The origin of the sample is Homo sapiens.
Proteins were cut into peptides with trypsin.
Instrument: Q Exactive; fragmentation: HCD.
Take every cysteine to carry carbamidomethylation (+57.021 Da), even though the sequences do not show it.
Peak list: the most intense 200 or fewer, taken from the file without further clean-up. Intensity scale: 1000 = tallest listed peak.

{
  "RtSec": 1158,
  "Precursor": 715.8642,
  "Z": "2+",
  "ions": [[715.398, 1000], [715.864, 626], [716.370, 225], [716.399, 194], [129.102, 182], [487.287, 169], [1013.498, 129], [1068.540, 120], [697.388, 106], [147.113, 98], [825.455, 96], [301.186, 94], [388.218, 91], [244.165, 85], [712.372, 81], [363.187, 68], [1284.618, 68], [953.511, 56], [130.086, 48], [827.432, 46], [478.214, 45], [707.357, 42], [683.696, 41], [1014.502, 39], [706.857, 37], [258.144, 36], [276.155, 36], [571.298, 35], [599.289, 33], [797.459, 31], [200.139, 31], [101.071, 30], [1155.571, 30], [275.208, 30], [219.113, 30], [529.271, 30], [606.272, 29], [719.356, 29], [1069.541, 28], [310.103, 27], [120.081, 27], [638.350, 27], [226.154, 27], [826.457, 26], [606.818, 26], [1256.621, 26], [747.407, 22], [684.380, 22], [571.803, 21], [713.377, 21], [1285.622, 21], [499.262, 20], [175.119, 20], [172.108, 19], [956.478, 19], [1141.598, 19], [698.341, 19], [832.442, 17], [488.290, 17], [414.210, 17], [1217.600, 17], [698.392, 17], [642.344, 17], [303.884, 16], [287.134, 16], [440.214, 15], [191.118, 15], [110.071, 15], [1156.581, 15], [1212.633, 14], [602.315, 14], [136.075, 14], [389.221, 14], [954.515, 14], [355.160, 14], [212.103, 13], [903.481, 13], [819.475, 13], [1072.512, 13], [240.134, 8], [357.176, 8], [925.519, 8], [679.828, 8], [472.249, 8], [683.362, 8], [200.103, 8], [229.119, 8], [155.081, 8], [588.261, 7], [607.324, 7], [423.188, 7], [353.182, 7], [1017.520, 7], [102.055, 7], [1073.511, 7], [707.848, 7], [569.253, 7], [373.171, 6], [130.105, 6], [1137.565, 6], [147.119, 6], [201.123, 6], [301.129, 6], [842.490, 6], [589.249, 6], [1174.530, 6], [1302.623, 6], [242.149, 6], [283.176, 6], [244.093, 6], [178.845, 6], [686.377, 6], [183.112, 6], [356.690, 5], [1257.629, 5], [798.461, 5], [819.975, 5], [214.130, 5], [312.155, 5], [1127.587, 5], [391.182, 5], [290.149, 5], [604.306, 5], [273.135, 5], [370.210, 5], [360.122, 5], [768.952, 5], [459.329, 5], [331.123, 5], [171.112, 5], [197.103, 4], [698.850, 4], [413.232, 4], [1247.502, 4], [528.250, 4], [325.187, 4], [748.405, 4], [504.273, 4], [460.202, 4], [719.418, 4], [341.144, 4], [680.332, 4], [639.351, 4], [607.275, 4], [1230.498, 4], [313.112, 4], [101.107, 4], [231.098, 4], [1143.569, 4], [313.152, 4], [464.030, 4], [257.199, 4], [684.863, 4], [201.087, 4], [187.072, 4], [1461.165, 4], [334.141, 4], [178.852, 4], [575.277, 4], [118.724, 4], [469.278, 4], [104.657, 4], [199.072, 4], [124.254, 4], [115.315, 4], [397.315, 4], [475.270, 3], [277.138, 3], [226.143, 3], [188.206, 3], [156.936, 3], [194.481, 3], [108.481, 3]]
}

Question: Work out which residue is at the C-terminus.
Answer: That is lysine (K).

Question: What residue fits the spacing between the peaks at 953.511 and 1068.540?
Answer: Taking the difference yields 115.029, in agreement with aspartate (D), residue mass 115.027.

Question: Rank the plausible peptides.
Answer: GRAENALLQDSEK (very high)

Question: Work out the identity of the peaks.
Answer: y1 147.11; y2 276.16; y3 363.19; y4 478.21; y5 606.27; y6 719.36; y7 832.44; y8 903.48; y9 1017.52; y11 1217.60; b2 214.13; b4 414.21; b5 528.25; b6 599.29; b7 712.37; b7^2 356.69; b8 825.46; b8^2 413.23; b9 953.51; b10 1068.54; b11 1155.57; b12 1284.62; y1-H2O 129.10; y1-NH3 130.09; y2-H2O 258.14; y4-H2O 460.20; y5-H2O 588.26; y5-NH3 589.25; b2-NH3 197.10; b11-H2O 1137.57; a6 571.30; a7 684.38; a8 797.46; a9 925.52; precursor-H2O^2 706.86; precursor-NH3^2 707.36; precursor^2 715.86; internal QDS-H2O 313.11; internal QDS 331.12; internal LQD 357.18; immonium Q 101.07; immonium K 101.11; immonium E 102.06; y1-H2O+i 130.11; y5+i 607.28; b7+i 713.38; precursor^2+i 716.37; a8+i 798.46; b8+i 826.46; b9+i 954.52; b10+i 1069.54; b11+i 1156.58; b12+i 1285.62
Apparently also in the isolation window: FAAKGEGQLGPAER, charge 2, m/z 715.87; its peaks: y1 175.12; b2 219.11; b3 290.15; y4 472.25; y5 529.27; b6 604.31; y8 827.43; y9 956.48; y10 1013.50; b12 1127.59; y11 1141.60; y12 1212.63; b13 1256.62